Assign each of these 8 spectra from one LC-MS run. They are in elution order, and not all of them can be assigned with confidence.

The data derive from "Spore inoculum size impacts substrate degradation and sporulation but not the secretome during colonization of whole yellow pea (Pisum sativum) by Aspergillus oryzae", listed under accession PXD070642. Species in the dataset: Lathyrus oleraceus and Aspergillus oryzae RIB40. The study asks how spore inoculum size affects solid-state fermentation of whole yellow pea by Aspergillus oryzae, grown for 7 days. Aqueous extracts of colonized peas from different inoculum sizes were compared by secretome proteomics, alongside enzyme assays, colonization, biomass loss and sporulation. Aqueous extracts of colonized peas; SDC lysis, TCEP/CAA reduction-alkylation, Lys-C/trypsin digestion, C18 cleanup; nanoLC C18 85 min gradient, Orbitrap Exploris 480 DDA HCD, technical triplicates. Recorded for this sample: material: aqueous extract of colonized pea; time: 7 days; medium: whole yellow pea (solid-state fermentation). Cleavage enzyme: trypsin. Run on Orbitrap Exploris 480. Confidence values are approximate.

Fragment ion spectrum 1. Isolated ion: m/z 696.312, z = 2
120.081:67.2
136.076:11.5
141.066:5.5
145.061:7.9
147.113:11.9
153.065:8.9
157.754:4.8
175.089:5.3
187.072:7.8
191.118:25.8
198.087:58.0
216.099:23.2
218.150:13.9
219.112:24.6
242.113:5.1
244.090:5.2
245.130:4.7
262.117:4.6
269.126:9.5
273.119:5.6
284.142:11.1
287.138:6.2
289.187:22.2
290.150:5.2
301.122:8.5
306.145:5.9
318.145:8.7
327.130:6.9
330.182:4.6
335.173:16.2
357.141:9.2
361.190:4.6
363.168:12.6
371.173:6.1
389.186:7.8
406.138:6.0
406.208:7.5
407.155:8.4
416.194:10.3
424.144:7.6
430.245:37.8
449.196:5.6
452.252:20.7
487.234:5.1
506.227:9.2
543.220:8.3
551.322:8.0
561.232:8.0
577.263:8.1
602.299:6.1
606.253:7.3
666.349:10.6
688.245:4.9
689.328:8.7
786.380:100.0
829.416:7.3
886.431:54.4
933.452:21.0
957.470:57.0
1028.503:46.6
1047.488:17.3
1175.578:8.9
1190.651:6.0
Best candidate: ADGTNFPSGDPWK [99%]
Monoisotopic mass: 1390.6153 Da | Share of listed intensity explained: 38% | Neutral mass: 1390.609 Da
What each peak is:
120.081:67.2 <imm. F>
136.076:11.5 <none>
141.066:5.5 <none>
145.061:7.9 <none>
147.113:11.9 <y1+>
153.065:8.9 <none>
157.754:4.8 <none>
175.089:5.3 <none>
187.072:7.8 <b2+>
191.118:25.8 <none>
198.087:58.0 <none>
216.099:23.2 <a3+>
218.150:13.9 <none>
219.112:24.6 <none>
242.113:5.1 <internal-PSG>
244.090:5.2 <b3+>
245.130:4.7 <none>
262.117:4.6 <none>
269.126:9.5 <none>
273.119:5.6 <internal-GTN>
284.142:11.1 <none>
287.138:6.2 <none>
289.187:22.2 <none>
290.150:5.2 <none>
301.122:8.5 <none>
306.145:5.9 <none>
318.145:8.7 <none>
327.130:6.9 <b4-H2O+>
330.182:4.6 <none>
335.173:16.2 <none>
357.141:9.2 <internal-PSGD>
361.190:4.6 <none>
363.168:12.6 <internal-TNF>
371.173:6.1 <none>
389.186:7.8 <internal-FPSG>
406.138:6.0 <none>
406.208:7.5 <none>
407.155:8.4 <none>
416.194:10.3 <none>
424.144:7.6 <none>
430.245:37.8 <y3+>
449.196:5.6 <none>
452.252:20.7 <none>
487.234:5.1 <none>
506.227:9.2 <none>
543.220:8.3 <none>
551.322:8.0 <none>
561.232:8.0 <none>
577.263:8.1 <none>
602.299:6.1 <y5+>
606.253:7.3 <b6+>
666.349:10.6 <none>
688.245:4.9 <none>
689.328:8.7 <y6+>
786.380:100.0 <y7+>
829.416:7.3 <none>
886.431:54.4 <none>
933.452:21.0 <y8+>
957.470:57.0 <none>
1028.503:46.6 <none>
1047.488:17.3 <y9+>
1175.578:8.9 <none>
1190.651:6.0 <none>

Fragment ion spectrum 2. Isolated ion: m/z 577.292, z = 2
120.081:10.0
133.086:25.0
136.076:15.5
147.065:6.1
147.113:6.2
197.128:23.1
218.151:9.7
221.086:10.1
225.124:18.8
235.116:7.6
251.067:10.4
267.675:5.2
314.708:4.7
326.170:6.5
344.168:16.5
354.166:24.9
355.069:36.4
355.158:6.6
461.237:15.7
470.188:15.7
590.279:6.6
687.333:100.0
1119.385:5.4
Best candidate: [-17.0265]-QLELPEGADAK [99%]
Monoisotopic mass: 1152.5663 Da | Share of listed intensity explained: 63% | Neutral mass: 1152.569 Da
What each peak is:
120.081:10.0 <none>
133.086:25.0 <none>
136.076:15.5 <none>
147.065:6.1 <none>
147.113:6.2 <y1+>
197.128:23.1 <a2+>
218.151:9.7 <y2+>
221.086:10.1 <none>
225.124:18.8 <b2+>
235.116:7.6 <none>
251.067:10.4 <none>
267.675:5.2 <none>
314.708:4.7 <none>
326.170:6.5 <a3+>
344.168:16.5 <y7++>
354.166:24.9 <b3+>
355.069:36.4 <none>
355.158:6.6 <none>
461.237:15.7 <y5+>
470.188:15.7 <internal-PEGAD>
590.279:6.6 <y6+>
687.333:100.0 <y7+>
1119.385:5.4 <none>

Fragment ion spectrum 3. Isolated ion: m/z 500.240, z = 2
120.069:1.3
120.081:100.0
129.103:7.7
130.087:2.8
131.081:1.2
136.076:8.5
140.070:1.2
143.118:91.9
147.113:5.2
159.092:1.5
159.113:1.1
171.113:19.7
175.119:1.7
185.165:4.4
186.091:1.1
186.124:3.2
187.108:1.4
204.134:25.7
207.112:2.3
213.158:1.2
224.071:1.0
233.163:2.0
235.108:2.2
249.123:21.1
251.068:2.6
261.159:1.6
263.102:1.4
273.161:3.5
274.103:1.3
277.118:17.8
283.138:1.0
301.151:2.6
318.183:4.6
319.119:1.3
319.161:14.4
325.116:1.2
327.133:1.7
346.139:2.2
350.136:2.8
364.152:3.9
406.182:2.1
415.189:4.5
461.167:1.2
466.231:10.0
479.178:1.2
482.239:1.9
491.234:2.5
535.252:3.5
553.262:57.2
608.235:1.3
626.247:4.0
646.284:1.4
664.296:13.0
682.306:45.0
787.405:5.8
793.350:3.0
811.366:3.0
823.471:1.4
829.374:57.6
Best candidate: GLFESFDGK [99%]
Monoisotopic mass: 998.4709 Da | Share of listed intensity explained: 90% | Neutral mass: 998.465 Da
What each peak is:
120.069:1.3 <none>
120.081:100.0 <imm. F>
129.103:7.7 <y1-H2O+>
130.087:2.8 <y1-NH3+>
131.081:1.2 <none>
136.076:8.5 <none>
140.070:1.2 <none>
143.118:91.9 <a2+>
147.113:5.2 <y1+>
159.092:1.5 <none>
159.113:1.1 <none>
171.113:19.7 <b2+>
175.119:1.7 <none>
185.165:4.4 <none>
186.091:1.1 <none>
186.124:3.2 <y2-H2O+>
187.108:1.4 <y2-NH3+>
204.134:25.7 <y2+>
207.112:2.3 <internal-SF-CO>
213.158:1.2 <none>
224.071:1.0 <none>
233.163:2.0 <internal-LF-CO>
235.108:2.2 <internal-SF>
249.123:21.1 <internal-FE-CO>
251.068:2.6 <none>
261.159:1.6 <internal-LF>
263.102:1.4 <internal-FD>
273.161:3.5 <none>
274.103:1.3 <none>
277.118:17.8 <internal-FE>
283.138:1.0 <none>
301.151:2.6 <y3-H2O+>
318.183:4.6 <b3+>
319.119:1.3 <none>
319.161:14.4 <y3+>
325.116:1.2 <none>
327.133:1.7 <none>
346.139:2.2 <internal-FES-H2O>
350.136:2.8 <internal-SFD>
364.152:3.9 <internal-FES>
406.182:2.1 <y7-H2O++>
415.189:4.5 <y7++>
461.167:1.2 <none>
466.231:10.0 <y4+>
479.178:1.2 <internal-ESFD>
482.239:1.9 <none>
491.234:2.5 <p-H2O++>
535.252:3.5 <y5-H2O+>
553.262:57.2 <y5+>
608.235:1.3 <none>
626.247:4.0 <none>
646.284:1.4 <none>
664.296:13.0 <y6-H2O+>
682.306:45.0 <y6+>
787.405:5.8 <none>
793.350:3.0 <none>
811.366:3.0 <y7-H2O+>
823.471:1.4 <none>
829.374:57.6 <y7+>

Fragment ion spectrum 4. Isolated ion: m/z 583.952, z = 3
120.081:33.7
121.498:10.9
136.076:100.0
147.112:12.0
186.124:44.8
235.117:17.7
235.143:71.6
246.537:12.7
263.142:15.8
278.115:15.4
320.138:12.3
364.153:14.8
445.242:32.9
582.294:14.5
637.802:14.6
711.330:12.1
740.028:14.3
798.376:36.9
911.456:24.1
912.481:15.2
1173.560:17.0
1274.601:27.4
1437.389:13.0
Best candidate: VYNVTDFLSEHPGGSK [99%]
Monoisotopic mass: 1748.8370 Da | Share of listed intensity explained: 79% | Neutral mass: 1748.834 Da
What each peak is:
120.081:33.7 <imm. F>
121.498:10.9 <none>
136.076:100.0 <imm. Y>
147.112:12.0 <y1+>
186.124:44.8 <none>
235.117:17.7 <internal-HP>
235.143:71.6 <a2+>
246.537:12.7 <none>
263.142:15.8 <b2+>
278.115:15.4 <internal-YN>
320.138:12.3 <none>
364.153:14.8 <internal-TDF>
445.242:32.9 <y5+>
582.294:14.5 <y6+>
637.802:14.6 <y12++>
711.330:12.1 <y7+>
740.028:14.3 <none>
798.376:36.9 <y8+>
911.456:24.1 <y9+>
912.481:15.2 <none>
1173.560:17.0 <y11+>
1274.601:27.4 <y12+>
1437.389:13.0 <none>

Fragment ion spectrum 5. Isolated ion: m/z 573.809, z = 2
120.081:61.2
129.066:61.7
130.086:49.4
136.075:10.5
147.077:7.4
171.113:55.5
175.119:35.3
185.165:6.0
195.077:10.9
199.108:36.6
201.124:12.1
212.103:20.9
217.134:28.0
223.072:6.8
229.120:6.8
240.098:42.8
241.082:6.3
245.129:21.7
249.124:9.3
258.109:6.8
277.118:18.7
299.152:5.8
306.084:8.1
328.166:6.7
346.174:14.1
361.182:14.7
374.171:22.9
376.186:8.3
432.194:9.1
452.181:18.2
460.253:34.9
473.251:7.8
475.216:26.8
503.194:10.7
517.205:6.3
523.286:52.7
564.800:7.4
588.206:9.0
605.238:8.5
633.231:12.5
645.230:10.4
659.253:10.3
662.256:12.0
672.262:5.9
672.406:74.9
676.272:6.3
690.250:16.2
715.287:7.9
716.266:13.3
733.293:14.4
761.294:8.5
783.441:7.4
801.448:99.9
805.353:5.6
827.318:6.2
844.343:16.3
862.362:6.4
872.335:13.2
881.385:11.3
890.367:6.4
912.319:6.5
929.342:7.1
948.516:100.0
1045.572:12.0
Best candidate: TPFEVLVADR [99%]
Monoisotopic mass: 1145.6081 Da | Share of listed intensity explained: 60% | Neutral mass: 1145.603 Da
What each peak is:
120.081:61.2 <imm. F>
129.066:61.7 <none>
130.086:49.4 <none>
136.075:10.5 <none>
147.077:7.4 <none>
171.113:55.5 <a2+>
175.119:35.3 <y1+>
185.165:6.0 <none>
195.077:10.9 <none>
199.108:36.6 <b2+>
201.124:12.1 <internal-EV-CO>
212.103:20.9 <none>
217.134:28.0 <internal-PF-CO>
223.072:6.8 <none>
229.120:6.8 <internal-EV>
240.098:42.8 <none>
241.082:6.3 <none>
245.129:21.7 <internal-PF>
249.124:9.3 <internal-FE-CO>
258.109:6.8 <none>
277.118:18.7 <internal-FE>
299.152:5.8 <none>
306.084:8.1 <none>
328.166:6.7 <b3-H2O+>
346.174:14.1 <b3+>
361.182:14.7 <y3+>
374.171:22.9 <internal-PFE>
376.186:8.3 <internal-FEV>
432.194:9.1 <none>
452.181:18.2 <none>
460.253:34.9 <y4+>
473.251:7.8 <none>
475.216:26.8 <b4+>
503.194:10.7 <none>
517.205:6.3 <none>
523.286:52.7 <y9++>
564.800:7.4 <p-H2O++>
588.206:9.0 <none>
605.238:8.5 <none>
633.231:12.5 <none>
645.230:10.4 <none>
659.253:10.3 <none>
662.256:12.0 <none>
672.262:5.9 <none>
672.406:74.9 <y6+>
676.272:6.3 <none>
690.250:16.2 <none>
715.287:7.9 <none>
716.266:13.3 <none>
733.293:14.4 <none>
761.294:8.5 <none>
783.441:7.4 <y7-H2O+>
801.448:99.9 <y7+>
805.353:5.6 <none>
827.318:6.2 <none>
844.343:16.3 <none>
862.362:6.4 <none>
872.335:13.2 <none>
881.385:11.3 <none>
890.367:6.4 <none>
912.319:6.5 <none>
929.342:7.1 <none>
948.516:100.0 <y8+>
1045.572:12.0 <y9+>

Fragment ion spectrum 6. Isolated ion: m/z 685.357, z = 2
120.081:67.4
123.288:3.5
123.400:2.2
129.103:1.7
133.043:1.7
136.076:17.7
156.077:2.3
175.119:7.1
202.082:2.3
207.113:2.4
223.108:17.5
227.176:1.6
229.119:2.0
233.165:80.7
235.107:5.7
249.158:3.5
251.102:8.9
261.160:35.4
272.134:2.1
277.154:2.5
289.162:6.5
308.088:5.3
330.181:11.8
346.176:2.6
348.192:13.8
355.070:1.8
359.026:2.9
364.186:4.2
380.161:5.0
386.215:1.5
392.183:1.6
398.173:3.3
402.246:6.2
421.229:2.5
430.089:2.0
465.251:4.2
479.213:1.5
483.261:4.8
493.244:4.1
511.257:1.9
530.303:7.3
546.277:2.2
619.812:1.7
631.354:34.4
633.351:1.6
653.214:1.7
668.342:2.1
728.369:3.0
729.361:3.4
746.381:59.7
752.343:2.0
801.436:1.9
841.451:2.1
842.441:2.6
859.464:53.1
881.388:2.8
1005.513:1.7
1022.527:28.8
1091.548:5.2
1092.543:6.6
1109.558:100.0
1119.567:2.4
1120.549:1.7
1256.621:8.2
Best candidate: LFSYLDTQLNR [99%]
Monoisotopic mass: 1368.7038 Da | Share of listed intensity explained: 92% | Neutral mass: 1368.699 Da
What each peak is:
120.081:67.4 <imm. F>
123.288:3.5 <none>
123.400:2.2 <none>
129.103:1.7 <none>
133.043:1.7 <none>
136.076:17.7 <imm. Y>
156.077:2.3 <none>
175.119:7.1 <y1+>
202.082:2.3 <none>
207.113:2.4 <internal-FS-CO>
223.108:17.5 <internal-SY-CO>
227.176:1.6 <none>
229.119:2.0 <internal-LD>
233.165:80.7 <a2+>
235.107:5.7 <internal-FS>
249.158:3.5 <internal-YL-CO>
251.102:8.9 <internal-SY>
261.160:35.4 <b2+>
272.134:2.1 <y2-NH3+>
277.154:2.5 <internal-YL>
289.162:6.5 <y2+>
308.088:5.3 <none>
330.181:11.8 <b3-H2O+>
346.176:2.6 <internal-SYL-H2O>
348.192:13.8 <b3+>
355.070:1.8 <none>
359.026:2.9 <none>
364.186:4.2 <internal-SYL>
380.161:5.0 <internal-FSY-H2O>
386.215:1.5 <none>
392.183:1.6 <internal-YLD>
398.173:3.3 <internal-FSY>
402.246:6.2 <y3+>
421.229:2.5 <y7-H2O++>
430.089:2.0 <none>
465.251:4.2 <none>
479.213:1.5 <internal-SYLD>
483.261:4.8 <a4+>
493.244:4.1 <b4-H2O+>
511.257:1.9 <b4+>
530.303:7.3 <y4+>
546.277:2.2 <y9-H2O++>
619.812:1.7 <y10-H2O++>
631.354:34.4 <y5+>
633.351:1.6 <none>
653.214:1.7 <none>
668.342:2.1 <none>
728.369:3.0 <y6-H2O+>
729.361:3.4 <none>
746.381:59.7 <y6+>
752.343:2.0 <none>
801.436:1.9 <none>
841.451:2.1 <y7-H2O+>
842.441:2.6 <y7-NH3+>
859.464:53.1 <y7+>
881.388:2.8 <none>
1005.513:1.7 <none>
1022.527:28.8 <y8+>
1091.548:5.2 <y9-H2O+>
1092.543:6.6 <y9-H2O+ M+1>
1109.558:100.0 <y9+>
1119.567:2.4 <none>
1120.549:1.7 <none>
1256.621:8.2 <y10+>

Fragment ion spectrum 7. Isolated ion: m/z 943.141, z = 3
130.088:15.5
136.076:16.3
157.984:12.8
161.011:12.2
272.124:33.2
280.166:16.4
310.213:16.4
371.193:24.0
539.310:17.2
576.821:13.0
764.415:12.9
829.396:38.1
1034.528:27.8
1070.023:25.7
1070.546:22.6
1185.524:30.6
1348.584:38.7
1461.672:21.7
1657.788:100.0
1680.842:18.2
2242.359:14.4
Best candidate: TTSVNSVAPLSLPVLYSGDYGYHTGTK [60%]
Neutral mass: 2826.401 Da
What each peak is:
130.088:15.5 <y1-NH3+>
136.076:16.3 <imm. Y>
157.984:12.8 <none>
161.011:12.2 <none>
272.124:33.2 <b3-H2O+>
280.166:16.4 <none>
310.213:16.4 <internal-LPV>
371.193:24.0 <b4-H2O+>
539.310:17.2 <none>
576.821:13.0 <none>
764.415:12.9 <none>
829.396:38.1 <y15++>
1034.528:27.8 <y19++>
1070.023:25.7 <none>
1070.546:22.6 <none>
1185.524:30.6 <y11+>
1348.584:38.7 <y12+>
1461.672:21.7 <y13+>
1657.788:100.0 <y15+>
1680.842:18.2 <none>
2242.359:14.4 <none>

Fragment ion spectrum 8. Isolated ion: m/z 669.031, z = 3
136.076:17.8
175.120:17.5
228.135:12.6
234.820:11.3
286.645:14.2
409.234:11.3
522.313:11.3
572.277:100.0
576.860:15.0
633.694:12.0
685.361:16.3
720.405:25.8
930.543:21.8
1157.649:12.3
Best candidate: GEHLLVAPLINYLPGGADR [90%]
Monoisotopic mass: 2004.0793 Da | Share of listed intensity explained: 87% | Neutral mass: 2004.071 Da
What each peak is:
136.076:17.8 <imm. Y>
175.120:17.5 <y1+>
228.135:12.6 <internal-IN>
234.820:11.3 <none>
286.645:14.2 <y6++>
409.234:11.3 <b8++>
522.313:11.3 <b10++>
572.277:100.0 <y6+>
576.860:15.0 <none>
633.694:12.0 <none>
685.361:16.3 <y7+>
720.405:25.8 <b7+>
930.543:21.8 <b9+>
1157.649:12.3 <b11+>